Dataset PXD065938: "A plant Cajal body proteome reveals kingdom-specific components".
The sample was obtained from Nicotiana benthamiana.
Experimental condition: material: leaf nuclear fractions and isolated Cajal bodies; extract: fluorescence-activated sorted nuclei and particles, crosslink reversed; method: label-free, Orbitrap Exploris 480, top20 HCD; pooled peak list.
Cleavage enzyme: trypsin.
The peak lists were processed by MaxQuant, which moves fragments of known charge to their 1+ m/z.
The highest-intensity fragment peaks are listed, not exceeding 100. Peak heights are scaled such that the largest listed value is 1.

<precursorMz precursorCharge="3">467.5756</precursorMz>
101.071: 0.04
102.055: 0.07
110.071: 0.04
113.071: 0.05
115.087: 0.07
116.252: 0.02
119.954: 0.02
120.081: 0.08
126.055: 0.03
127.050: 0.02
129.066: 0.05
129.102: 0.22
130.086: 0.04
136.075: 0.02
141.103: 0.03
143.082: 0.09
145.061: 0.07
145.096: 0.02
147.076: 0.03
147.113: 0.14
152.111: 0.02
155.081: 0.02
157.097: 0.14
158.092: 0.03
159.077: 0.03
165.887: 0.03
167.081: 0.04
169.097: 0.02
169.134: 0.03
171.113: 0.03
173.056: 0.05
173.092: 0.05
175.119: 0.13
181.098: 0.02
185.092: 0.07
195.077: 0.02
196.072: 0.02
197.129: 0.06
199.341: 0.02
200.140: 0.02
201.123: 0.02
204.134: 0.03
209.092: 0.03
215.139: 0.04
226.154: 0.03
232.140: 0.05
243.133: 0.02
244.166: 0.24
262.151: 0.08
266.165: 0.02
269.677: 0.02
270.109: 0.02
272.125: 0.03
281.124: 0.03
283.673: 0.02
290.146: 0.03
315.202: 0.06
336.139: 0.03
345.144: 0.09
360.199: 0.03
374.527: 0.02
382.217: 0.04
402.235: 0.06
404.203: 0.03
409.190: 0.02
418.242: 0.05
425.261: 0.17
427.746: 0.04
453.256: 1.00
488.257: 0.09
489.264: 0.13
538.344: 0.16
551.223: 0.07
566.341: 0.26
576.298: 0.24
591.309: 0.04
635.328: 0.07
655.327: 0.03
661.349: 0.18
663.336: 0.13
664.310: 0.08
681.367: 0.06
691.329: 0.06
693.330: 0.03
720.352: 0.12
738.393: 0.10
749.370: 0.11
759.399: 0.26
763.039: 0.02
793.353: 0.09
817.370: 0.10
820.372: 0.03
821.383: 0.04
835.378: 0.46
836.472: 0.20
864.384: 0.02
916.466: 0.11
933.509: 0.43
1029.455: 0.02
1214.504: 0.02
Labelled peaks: 147.11 -> y1, 244.17 -> y2, 315.20 -> y3, 402.24 -> y4, 489.26 -> y5, 576.30 -> y6, 663.34 -> y7, 720.35 -> y8, 835.38 -> y9, 382.22 -> b4, 453.26 -> b5, 566.34 -> b6, 283.67 -> b6++, 681.37 -> b7, 738.39 -> b8, 129.10 -> y1-H2O, 130.09 -> y1-NH3, 226.15 -> y2-H2O, 817.37 -> y9-H2O, 409.19 -> y9-H2O++, 425.26 -> a5, 538.34 -> a6
Peptide: RPAGAIN[Deamidated]GSSSSAPK
Certainty: almost certain
Formula: C57H97N19O22
Bonds covered: 11 of 14
Precursor neutral mass: 1399.705 Da